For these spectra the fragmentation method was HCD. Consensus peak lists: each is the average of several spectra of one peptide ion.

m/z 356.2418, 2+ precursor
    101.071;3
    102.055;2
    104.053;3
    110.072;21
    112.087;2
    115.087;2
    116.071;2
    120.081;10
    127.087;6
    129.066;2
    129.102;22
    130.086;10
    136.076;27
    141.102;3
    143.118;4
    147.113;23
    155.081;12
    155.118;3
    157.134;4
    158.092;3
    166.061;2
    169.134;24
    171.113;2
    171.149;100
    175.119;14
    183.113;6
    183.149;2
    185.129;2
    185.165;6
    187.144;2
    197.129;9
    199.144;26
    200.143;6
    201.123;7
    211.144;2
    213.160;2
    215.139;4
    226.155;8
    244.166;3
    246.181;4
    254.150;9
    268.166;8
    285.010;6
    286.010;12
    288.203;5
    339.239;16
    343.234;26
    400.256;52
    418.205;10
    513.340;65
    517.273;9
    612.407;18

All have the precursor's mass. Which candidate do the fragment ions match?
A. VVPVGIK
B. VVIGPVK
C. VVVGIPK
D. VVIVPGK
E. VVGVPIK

B

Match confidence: 99%
Peak annotations:
127.087 int GP-CO
129.102 y1-H2O+
130.086 y1-NH3+
143.118 int IG-CO
147.113 y1+
155.081 int GP
169.134 int PV-CO
171.113 int IG
171.149 a2+
185.165 int VI-CO
197.129 int PV
199.144 b2+
213.160 int VI
246.181 y2+
254.150 int GPV
268.166 int IGP
343.234 y3+
400.256 y4+
513.340 y5+
612.407 y6+